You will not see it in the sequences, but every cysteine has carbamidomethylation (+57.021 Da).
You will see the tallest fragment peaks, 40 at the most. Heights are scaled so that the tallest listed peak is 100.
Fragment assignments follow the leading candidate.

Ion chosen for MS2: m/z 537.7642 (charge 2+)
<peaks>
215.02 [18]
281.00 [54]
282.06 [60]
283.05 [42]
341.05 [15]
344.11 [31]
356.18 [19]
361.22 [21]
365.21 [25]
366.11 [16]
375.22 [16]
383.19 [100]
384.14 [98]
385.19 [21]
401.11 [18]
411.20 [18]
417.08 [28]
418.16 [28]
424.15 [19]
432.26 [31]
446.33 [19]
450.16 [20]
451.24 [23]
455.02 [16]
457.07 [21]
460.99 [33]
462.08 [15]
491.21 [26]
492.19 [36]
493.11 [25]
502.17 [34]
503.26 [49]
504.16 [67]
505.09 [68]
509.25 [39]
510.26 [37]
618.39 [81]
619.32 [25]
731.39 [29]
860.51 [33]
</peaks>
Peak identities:
215.02: b2
344.11: b3
361.22: y2
432.26: y3
503.26: y4
618.39: y5
619.32: y5 isotope
731.39: y6
860.51: y7
First choice: VDELDAAWR
Conf.: 99%
PTMs: none; Calculated monoisotopic mass: 1073.5142 Da; Explained intensity: 23%; Backbone bonds with an ion: 6 of 8; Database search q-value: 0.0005; Measured neutral mass: 1073.514 Da; Residues the ladder does not order: V1-D2, W8-R9

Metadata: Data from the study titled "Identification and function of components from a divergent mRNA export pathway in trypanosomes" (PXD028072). The sample derives from Trypanosoma cruzi Dm28c. Sample details: strain: Dm28c; treatment: pull-down bait TceIF4AIII. The digest was prepared with trypsin. Data acquired on LTQ Orbitrap XL ETD. The fragment scans are low resolution (about ±0.5 m/z).